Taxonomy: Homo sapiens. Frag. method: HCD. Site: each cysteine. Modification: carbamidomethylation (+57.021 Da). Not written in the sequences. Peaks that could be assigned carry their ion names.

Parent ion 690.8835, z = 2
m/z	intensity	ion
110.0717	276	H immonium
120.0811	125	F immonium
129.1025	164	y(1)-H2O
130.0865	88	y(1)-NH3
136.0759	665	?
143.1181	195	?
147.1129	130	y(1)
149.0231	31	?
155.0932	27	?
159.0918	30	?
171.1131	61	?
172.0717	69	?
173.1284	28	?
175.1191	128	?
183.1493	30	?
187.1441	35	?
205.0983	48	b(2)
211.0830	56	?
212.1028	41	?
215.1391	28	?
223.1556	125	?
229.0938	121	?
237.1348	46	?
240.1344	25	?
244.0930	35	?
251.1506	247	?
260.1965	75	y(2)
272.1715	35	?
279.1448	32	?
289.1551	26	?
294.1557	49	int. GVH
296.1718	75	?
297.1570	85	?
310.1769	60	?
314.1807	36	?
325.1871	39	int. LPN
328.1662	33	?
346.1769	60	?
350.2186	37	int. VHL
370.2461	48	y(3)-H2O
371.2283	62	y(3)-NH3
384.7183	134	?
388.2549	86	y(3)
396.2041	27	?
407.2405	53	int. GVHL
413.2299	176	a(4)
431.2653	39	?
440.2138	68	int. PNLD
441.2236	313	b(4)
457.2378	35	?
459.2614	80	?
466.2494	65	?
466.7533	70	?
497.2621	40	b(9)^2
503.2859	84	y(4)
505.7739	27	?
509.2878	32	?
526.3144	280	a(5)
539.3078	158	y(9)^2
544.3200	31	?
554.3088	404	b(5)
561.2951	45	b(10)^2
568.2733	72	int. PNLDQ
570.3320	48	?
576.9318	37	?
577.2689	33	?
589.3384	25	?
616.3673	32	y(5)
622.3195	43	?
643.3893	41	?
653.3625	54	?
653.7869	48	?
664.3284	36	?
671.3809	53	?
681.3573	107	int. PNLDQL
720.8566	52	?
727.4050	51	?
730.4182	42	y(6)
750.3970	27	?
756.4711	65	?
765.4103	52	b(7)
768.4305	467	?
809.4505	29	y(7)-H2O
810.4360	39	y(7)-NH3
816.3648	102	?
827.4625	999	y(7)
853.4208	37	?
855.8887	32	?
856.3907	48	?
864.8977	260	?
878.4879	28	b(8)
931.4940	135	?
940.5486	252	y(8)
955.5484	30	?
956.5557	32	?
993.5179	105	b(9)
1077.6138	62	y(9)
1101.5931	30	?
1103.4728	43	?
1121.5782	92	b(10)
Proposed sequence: FGVHLPNLDQLK (99%)
Mods: none
Molecular formula: C64H101N17O17
Theoretical neutral mass: 1379.7561 Da
Error: -2.7 ppm
Share of listed intensity explained: 50%
Cleavages seen: 10 of 11
Species: Homo sapiens
Precursor neutral mass: 1379.752 Da
Residues whose order the peaks leave open: F1-G2